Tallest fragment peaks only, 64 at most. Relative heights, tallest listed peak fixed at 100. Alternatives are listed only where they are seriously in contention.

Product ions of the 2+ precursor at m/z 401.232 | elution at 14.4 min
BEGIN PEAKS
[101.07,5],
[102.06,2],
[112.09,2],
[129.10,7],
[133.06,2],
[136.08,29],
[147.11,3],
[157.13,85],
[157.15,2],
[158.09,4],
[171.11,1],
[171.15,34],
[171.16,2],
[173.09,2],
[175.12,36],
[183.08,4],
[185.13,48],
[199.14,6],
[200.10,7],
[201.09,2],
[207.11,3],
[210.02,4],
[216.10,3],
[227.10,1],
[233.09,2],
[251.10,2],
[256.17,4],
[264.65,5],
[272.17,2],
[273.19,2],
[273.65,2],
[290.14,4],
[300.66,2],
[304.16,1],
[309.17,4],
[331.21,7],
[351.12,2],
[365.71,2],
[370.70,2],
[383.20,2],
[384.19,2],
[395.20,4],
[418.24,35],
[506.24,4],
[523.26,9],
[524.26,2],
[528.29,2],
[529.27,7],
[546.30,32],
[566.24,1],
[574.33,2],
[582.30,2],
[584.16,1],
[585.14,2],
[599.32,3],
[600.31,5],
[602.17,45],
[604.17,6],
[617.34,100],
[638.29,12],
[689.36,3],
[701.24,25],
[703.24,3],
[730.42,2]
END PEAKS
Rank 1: ALAQSGVR (almost certain)
Modifications: none | Calculated monoisotopic mass: 800.4505 Da | Share of listed intensity explained: 60% | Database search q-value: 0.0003 | Observed mass: 800.449 Da
Marked peaks: y6 = 617.34; a2 = 157.13; b2 = 185.13; y1 = 175.12; y4 = 418.24; y5 = 546.30; AQ internal = 200.10; y3 = 331.21; y5-H2O(2+) = 264.65; Imm-Q = 101.07; y6-NH3 = 600.31; y1-NH3 = 158.09; b3 = 256.17; y6(2+) = 309.17; QS internal = 216.10; y6-H2O = 599.32; Imm-R-NH3 = 112.09; y7 = 730.42; y5(2+) = 273.65; y7(2+) = 365.71; y6-NH3(2+) = 300.66

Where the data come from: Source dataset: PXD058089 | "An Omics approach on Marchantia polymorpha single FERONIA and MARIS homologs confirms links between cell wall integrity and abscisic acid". The sample was sourced from Marchantia polymorpha. Peptides were generated by digestion with trypsin. Fragmentation was carried out by HCD, with Q Exactive Plus as the instrument.